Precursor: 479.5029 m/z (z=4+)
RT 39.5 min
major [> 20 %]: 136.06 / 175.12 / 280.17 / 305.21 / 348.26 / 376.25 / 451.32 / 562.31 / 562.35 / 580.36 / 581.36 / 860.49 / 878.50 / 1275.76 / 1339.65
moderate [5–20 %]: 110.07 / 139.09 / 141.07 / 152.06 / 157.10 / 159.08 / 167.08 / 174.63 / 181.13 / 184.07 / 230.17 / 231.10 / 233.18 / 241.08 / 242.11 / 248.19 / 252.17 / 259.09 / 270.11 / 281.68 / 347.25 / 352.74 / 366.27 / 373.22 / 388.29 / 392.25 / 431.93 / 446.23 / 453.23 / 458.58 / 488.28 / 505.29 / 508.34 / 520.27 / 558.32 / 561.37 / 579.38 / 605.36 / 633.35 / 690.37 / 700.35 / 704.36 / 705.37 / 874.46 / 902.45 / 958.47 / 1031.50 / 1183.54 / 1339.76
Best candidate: [+304.2071]-AEGAGTEEEGTQK[+304.2071]
Est. probability: 0.99
Mods: a TMTpro tag on the N-terminus and a TMTpro tag on K13
Molecular formula: C67[13C]14H133N17[15N]4O31
Calculated mass: 1913.9827 Da
Precursor error: -0.1 ppm
Intensity explained: 39%
Cleavages seen: 7 of 12
Protein match: Brain acid soluble protein 1 (Basp1, Q05175)
Protein positions: 26-38
Order not fixed by the main ion series: T6-T11
Fragment assignments: 451.32 (y1) | 579.38 (y2) | 376.25 (b1) | 505.29 (b2) | 562.31 (b3) | 633.35 (b4) | 690.37 (b5) | 561.37 (y2-H2O) | 562.35 (y2-NH3) | 281.68 (y2-NH3++) | 902.45 (b7-H2O) | 1031.50 (b8-H2O) | 348.26 (a1) | 605.36 (a4) | 305.21 (tag ion)

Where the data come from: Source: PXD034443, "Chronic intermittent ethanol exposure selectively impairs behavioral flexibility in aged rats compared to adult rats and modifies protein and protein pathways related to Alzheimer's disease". The sample was taken from Rattus norvegicus. Sample details: material: hippocampus; time: aged (70 weeks old at start); extract: phosphopeptide enrichment; tmt mix: ethanol gavage and water gavage rats; fraction: 11. The enzyme used for digestion was trypsin. The mass spectrometer was Q Exactive HF.